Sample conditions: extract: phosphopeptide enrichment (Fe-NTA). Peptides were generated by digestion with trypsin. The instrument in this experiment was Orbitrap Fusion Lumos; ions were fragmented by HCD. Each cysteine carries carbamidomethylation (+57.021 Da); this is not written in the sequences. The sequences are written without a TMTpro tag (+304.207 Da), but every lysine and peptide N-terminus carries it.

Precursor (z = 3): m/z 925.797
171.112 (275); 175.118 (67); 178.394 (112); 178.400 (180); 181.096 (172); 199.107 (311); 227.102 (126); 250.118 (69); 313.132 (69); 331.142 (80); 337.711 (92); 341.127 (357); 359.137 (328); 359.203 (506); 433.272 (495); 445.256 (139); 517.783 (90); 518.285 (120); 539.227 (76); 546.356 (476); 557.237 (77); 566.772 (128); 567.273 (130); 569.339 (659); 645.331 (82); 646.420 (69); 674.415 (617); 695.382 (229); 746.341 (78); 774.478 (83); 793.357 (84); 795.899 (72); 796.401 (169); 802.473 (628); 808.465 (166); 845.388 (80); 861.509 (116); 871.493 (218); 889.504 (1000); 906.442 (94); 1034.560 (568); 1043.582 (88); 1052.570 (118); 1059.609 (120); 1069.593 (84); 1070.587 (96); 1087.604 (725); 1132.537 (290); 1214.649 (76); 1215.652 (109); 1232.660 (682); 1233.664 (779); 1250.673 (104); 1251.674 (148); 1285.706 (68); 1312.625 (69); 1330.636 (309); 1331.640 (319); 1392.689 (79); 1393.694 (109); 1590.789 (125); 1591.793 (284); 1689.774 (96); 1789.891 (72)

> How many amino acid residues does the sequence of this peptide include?
Its length is 22 residues.

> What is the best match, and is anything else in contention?
QLQQSPTPTCPTPELGS[Phospho]PLPSR 99%

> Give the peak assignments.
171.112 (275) int LG; 175.118 (67) y1; 178.394 (112) unassigned; 178.400 (180) unassigned; 181.096 (172) int PT-H2O; 199.107 (311) int PT; 227.102 (126) int PE; 250.118 (69) unassigned; 313.132 (69) unassigned; 331.142 (80) unassigned; 337.711 (92) unassigned; 341.127 (357) int PTC-H2O; 359.137 (328) int PTC; 359.203 (506) y3; 433.272 (495) b1; 445.256 (139) unassigned; 517.783 (90) y10-H3PO4++; 518.285 (120) unassigned; 539.227 (76) unassigned; 546.356 (476) b2; 557.237 (77) int PTPTC; 566.772 (128) y10++; 567.273 (130) y10++ isotope; 569.339 (659) y5; 645.331 (82) unassigned; 646.420 (69) a3; 674.415 (617) b3; 695.382 (229) y7-H3PO4; 746.341 (78) unassigned; 774.478 (83) a4; 793.357 (84) y7; 795.899 (72) y15-H3PO4++; 796.401 (169) unassigned; 802.473 (628) b4; 808.465 (166) y8-H3PO4; 845.388 (80) unassigned; 861.509 (116) a5; 871.493 (218) b5-H2O; 889.504 (1000) b5; 906.442 (94) y8; 1034.560 (568) y10-H3PO4; 1043.582 (88) unassigned; 1052.570 (118) unassigned; 1059.609 (120) a7; 1069.593 (84) b7-H2O; 1070.587 (96) b7-NH3; 1087.604 (725) b7; 1132.537 (290) y10; 1214.649 (76) unassigned; 1215.652 (109) unassigned; 1232.660 (682) y12-H3PO4; 1233.664 (779) y12-H3PO4 isotope; 1250.673 (104) unassigned; 1251.674 (148) unassigned; 1285.706 (68) b9; 1312.625 (69) y12-H2O; 1330.636 (309) y12; 1331.640 (319) y12 isotope; 1392.689 (79) y13-H3PO4; 1393.694 (109) y13-H3PO4 isotope; 1590.789 (125) y15-H3PO4; 1591.793 (284) unassigned; 1689.774 (96) unassigned; 1789.891 (72) unassigned